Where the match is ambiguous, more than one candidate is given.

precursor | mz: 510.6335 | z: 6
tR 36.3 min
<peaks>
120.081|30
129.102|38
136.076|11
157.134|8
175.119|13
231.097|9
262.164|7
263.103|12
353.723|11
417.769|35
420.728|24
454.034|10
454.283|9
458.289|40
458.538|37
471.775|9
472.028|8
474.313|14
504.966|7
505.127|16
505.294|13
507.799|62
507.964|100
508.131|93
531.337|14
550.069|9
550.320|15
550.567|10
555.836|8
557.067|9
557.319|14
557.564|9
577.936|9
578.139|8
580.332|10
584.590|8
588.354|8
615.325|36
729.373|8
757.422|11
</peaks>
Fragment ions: 175.119 -> y1+; 353.723 -> y5++; 417.769 -> y6++; 474.313 -> y7++; 531.337 -> y8++; 588.354 -> y9++; 420.728 -> b7++; 615.325 -> b10++; 507.799 -> p-NH3^6; 120.081 -> imm F; 136.076 -> imm Y; 507.964 -> p-NH3^6 M+1; 508.131 -> p-NH3^6 M+2
Interpretation: PRRAPFDLFENRKKKNNIKLYVRR (90%)
Modifications: none
Chemical formula: C138H228N46O33
Monoisotopic mass: 3057.7577 Da
Explained intensity: 56%
Backbone bonds with an ion: 8 of 23
From protein: Heat shock protein HSP 90-alpha (HSP90AA1, P07900)
Location: 344-367
Species: Homo sapiens
Neutral mass: 3057.757 Da

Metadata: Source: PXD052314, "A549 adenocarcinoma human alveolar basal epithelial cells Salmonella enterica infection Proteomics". Organisms in this study: Escherichia coli and Homo sapiens. No protease was used to prepare these peptides. Tandem mass spectra were obtained on Orbitrap Exploris 480 by means of HCD fragmentation.